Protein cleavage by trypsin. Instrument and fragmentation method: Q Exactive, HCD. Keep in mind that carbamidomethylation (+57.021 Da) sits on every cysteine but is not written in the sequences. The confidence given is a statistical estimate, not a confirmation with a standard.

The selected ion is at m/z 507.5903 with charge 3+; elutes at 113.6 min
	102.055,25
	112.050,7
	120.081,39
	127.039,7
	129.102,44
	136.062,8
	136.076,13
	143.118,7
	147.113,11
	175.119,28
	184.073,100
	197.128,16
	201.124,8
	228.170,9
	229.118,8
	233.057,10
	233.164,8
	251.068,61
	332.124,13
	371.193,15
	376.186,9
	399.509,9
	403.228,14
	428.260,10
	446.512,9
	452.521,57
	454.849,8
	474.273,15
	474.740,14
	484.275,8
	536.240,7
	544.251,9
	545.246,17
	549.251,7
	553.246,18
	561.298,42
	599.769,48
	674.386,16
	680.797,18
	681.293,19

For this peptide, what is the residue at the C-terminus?
The residue is arginine (R).

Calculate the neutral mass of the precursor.
M = (m/z − 1.00728) × 3 = 1519.749 Da.

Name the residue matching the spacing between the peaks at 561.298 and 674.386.
Spacing 113.088 -> leucine or isoleucine (L/I), residue mass 113.084.

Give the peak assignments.
mz,ion
175.12,y1
403.23,y3
474.27,y4
561.30,y5
674.39,y6
376.19,b3
233.16,a2
102.06,immonium E
120.08,immonium F

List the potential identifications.
IFDVNEELSAIDR
Estimated confidence: 99%